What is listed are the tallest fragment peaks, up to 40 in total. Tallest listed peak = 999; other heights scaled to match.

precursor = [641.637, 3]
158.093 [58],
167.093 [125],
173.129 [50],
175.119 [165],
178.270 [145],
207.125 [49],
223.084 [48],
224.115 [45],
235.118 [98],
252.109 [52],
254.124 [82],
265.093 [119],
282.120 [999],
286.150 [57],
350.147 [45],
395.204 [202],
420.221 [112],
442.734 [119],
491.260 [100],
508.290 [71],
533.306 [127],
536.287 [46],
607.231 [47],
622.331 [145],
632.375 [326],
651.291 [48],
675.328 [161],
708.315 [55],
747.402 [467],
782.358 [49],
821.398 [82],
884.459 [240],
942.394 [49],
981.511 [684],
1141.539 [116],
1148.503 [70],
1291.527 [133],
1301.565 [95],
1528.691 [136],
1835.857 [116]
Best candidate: SH[+57.0215]LLNC[+57.0215]C[+57.0215]PHDVLSGTR
ID confidence: 85%
Other contenders: none found
Monoisotopic mass: 1921.8887 Da | Intensity explained: 84% | Backbone bonds with an ion: 13 of 15 | Precursor neutral mass: 1921.889 Da
Interpreted peaks: 158.093 = y1-NH3; 175.119 = y1; 207.125 = int(PH-CO); 235.118 = int(PH); 254.124 = a2; 282.120 = b2; 350.147 = int(PHD); 395.204 = b3; 420.221 = y4; 442.734 = y8(2+); 491.260 = y9(2+); 508.290 = b4; 533.306 = y5; 622.331 = b5; 632.375 = y6; 651.291 = y11(2+); 708.315 = y12(2+); 747.402 = y7; 782.358 = b6; 821.398 = y14(2+); 884.459 = y8; 942.394 = b7; 981.511 = y9; 1141.539 = y10; 1291.527 = b10; 1301.565 = y11; 1528.691 = y13; 1835.857 = y15

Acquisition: Species in the dataset: Homo sapiens and Mus musculus. Digestion: trypsin. The spectra were recorded on Orbitrap Fusion Lumos. Where isotope peaks gave a fragment's charge, it was converted to its singly charged m/z.